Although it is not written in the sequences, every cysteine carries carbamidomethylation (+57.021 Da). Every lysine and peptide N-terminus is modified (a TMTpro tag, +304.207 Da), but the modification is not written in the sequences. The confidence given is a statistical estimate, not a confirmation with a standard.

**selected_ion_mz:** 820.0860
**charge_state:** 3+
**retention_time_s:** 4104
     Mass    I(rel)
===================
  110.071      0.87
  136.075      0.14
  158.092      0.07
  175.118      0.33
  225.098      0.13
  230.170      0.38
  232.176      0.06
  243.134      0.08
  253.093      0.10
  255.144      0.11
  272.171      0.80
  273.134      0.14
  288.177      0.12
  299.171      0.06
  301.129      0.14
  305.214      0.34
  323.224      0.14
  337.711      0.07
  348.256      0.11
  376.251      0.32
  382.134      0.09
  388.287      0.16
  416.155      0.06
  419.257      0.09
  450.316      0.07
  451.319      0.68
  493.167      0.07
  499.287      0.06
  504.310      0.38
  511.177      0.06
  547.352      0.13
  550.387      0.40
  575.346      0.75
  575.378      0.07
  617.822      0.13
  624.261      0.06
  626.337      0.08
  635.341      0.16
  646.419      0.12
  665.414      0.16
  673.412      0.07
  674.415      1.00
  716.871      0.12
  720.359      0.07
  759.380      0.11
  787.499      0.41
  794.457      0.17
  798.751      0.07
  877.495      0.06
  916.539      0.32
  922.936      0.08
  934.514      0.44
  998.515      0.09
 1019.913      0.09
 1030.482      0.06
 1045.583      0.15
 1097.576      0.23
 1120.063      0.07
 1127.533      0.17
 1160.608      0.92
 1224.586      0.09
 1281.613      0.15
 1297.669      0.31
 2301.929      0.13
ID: AQAVLEEDHYGM[Oxidation]EDVK 0.99
Modifications: oxidation on M12
Chemical formula: C94[13C]14H170N22[15N]4O36S
Calculated mass: 2457.2343 Da
Precursor mass error: +0.8 ppm
Cleavages seen: 15 of 15
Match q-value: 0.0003
Annotated peaks: y1 451.32, y2 550.39, y3 665.41, y4 794.46, y6 998.52, b1 376.25, b2 504.31, b3 575.35, b4 674.42, b5 787.50, b6 916.54, b7 1045.58, b8 1160.61, b9 1297.67, b11^2 759.38, y5-CH4SO 877.50, y6-CH4SO 934.51, y7-CH4SO 1097.58, y8-NH3 1281.61, a1 348.26, a3 547.35, a4 646.42, precursor-CH4SO^3 798.75, internal DH-CO 225.10, internal LE 243.13, internal DH 253.09, internal HY-CO 273.13, internal QAV 299.17, internal HY 301.13, internal EDH 382.13, internal DHY 416.16, internal EEDH 511.18, immonium H 110.07, immonium Y 136.08, cleaved tag 305.21

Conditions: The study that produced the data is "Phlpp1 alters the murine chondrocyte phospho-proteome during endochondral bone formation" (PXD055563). Origin (species): Mus musculus. Enzymatic digestion was performed using trypsin. MS used: Orbitrap Fusion Lumos.